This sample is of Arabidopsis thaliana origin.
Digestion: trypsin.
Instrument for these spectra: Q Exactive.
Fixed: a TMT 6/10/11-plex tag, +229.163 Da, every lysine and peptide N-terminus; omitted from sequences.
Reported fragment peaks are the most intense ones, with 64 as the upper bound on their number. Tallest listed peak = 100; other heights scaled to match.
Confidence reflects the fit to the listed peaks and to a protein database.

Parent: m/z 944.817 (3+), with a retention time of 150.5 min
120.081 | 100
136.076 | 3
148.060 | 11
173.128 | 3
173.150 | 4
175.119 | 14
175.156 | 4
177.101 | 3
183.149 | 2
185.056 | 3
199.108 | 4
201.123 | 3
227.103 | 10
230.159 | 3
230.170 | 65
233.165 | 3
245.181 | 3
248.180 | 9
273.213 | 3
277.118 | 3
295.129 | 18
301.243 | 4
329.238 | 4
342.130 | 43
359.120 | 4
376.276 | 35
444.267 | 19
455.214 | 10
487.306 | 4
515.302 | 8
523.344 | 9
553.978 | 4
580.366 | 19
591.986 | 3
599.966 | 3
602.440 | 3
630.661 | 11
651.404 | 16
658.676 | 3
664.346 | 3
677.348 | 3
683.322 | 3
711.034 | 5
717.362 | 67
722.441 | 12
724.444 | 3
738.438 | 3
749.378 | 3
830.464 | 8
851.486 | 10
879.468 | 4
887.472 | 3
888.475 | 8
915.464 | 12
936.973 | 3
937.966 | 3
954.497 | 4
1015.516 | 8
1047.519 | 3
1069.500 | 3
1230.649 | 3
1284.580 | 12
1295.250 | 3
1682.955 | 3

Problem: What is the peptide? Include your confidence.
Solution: VDASDPEPEDLIDDQLEAAGFK
Certainty: 99%

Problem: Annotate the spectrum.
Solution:
120.08	F immonium
199.11	int. PE-CO
227.10	int. PE
230.17	intact tag
301.24	a(1)
329.24	b(1)
342.13	int. DPE
359.12	int. DDQ
376.28	y(1)
444.27	b(2)
455.21	int. PEDL
487.31	a(3)
515.30	b(3)
523.34	y(2)
580.37	y(3)
651.40	y(4)
683.32	int. PEDLID
717.36	b(5)
722.44	y(5)
851.49	y(6)
936.97	y(15)-NH3++
1284.58	b(10)

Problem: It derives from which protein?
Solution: Histone deacetylase HDT3 (HDT3, Q9LZR5), residues 94 to 115.

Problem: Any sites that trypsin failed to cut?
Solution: None present.